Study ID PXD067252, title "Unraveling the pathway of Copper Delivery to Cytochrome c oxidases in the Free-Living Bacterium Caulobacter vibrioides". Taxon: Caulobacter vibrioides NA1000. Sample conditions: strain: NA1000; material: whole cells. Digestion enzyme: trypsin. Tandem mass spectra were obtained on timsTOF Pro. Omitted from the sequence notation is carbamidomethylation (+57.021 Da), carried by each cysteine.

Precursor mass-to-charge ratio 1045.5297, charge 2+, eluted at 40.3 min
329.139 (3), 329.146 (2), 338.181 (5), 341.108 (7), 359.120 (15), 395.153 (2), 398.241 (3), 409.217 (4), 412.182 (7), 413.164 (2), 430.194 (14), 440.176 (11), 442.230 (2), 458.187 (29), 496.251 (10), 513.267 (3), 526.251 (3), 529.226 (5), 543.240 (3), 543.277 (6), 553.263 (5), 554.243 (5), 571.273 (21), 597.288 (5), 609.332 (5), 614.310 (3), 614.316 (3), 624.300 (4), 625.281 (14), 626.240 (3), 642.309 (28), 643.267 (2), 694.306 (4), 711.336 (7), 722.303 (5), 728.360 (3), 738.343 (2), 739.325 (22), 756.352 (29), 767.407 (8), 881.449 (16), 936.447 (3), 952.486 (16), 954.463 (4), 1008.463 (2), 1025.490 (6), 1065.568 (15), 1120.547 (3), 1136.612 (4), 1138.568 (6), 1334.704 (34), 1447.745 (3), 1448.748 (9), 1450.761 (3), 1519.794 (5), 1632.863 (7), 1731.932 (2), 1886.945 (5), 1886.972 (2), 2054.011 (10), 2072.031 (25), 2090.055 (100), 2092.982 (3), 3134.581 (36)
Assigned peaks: 329.146 -> int(DNV); 338.181 -> y2; 341.108 -> b3-H2O; 359.120 -> b3; 398.241 -> int(NVLA); 409.217 -> y3; 430.194 -> a4; 440.176 -> b4-H2O; 442.230 -> int(DNVL); 458.187 -> b4; 496.251 -> y4; 543.277 -> a5; 553.263 -> b5-H2O; 554.243 -> b5-NH3; 571.273 -> b5; 609.332 -> y5; 614.316 -> a6; 624.300 -> b6-H2O; 625.281 -> b6-NH3; 642.309 -> b6; 728.360 -> a7; 738.343 -> b7-H2O; 739.325 -> b7-NH3; 756.352 -> b7; 767.407 -> y7; 881.449 -> y8; 936.447 -> b9-H2O; 952.486 -> y9; 954.463 -> b9; 1008.463 -> b10-NH3; 1025.490 -> b10; 1065.568 -> y10; 1136.612 -> y11; 1138.568 -> b11; 1334.704 -> y13; 1448.748 -> y14; 1519.794 -> y15; 1632.863 -> y16; 1731.932 -> y17; 2090.055 -> precursor
First choice: EDNVLANPTALANGTLSAYR
Chance of being right: 0.99
Modified residues: none
Chemical formula: C89H144N26O32
Theoretical neutral mass: 2089.0440 Da
Precursor error: +0.4 ppm
Bond coverage: 14 of 19
Order taken from the database: E1-N3, P8-T9, G14-T15, Y19-R20